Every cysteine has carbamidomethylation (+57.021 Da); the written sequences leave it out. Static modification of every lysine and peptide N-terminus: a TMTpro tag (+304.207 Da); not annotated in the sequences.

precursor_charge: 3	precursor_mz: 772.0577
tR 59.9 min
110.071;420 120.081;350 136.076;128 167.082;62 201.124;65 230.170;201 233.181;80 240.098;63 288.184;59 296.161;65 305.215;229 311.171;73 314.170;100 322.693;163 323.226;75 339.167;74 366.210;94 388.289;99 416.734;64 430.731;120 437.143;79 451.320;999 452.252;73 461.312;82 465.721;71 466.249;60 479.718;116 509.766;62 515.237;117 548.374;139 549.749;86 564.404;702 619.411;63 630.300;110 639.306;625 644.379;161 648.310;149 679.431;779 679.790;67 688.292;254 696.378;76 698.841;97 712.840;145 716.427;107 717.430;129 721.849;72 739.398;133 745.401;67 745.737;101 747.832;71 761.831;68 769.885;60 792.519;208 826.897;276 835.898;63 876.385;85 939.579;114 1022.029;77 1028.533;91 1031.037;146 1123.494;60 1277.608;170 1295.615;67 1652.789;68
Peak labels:
451.320 → y1
564.404 → y2
679.431 → y3
792.519 → y4
939.579 → y5
461.312 → b1
288.184 → b2++
479.718 → b5++
515.237 → b6++
688.292 → b10++
761.831 → b11++
644.379 → b3-H3PO4
322.693 → b3-H3PO4++
366.210 → b4-H3PO4++
430.731 → b5-H3PO4++
466.249 → b6-H3PO4++
509.766 → b7-H3PO4++
549.749 → b7-H2O++
1277.608 → b10-H3PO4
639.306 → b10-H3PO4++
679.790 → b10-NH3++
712.840 → b11-H3PO4++
1652.789 → b13-H3PO4
826.897 → b13-H3PO4++
739.398 → precursor-H3PO4+++
120.081 → immonium F
305.215 → intact tag
Call: RNS(+79.97)SEASSGDFLDLK
Match probability: 0.99
Calculated mass: 2313.1499 Da
Error: +0.6 ppm
Bond coverage: 9 of 14
Source protein: Jupiter microtubule associated homolog 1 (JPT1, Q9UK76)
Location: 85-99
Organism: Homo sapiens

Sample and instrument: Sample origin: Homo sapiens. Experimental condition: strain: HEC-50B; material: cells; time: 12 days culture; extract: phosphopeptides (Fe-NTA enrichment); mixed conditions: wild type and MAPK14 knockout, 2D monolayer and 3D spheroid; fraction: 2. Proteolysis was carried out with trypsin. For these measurements the instrument was Orbitrap Exploris 480 and fragmentation was done by HCD.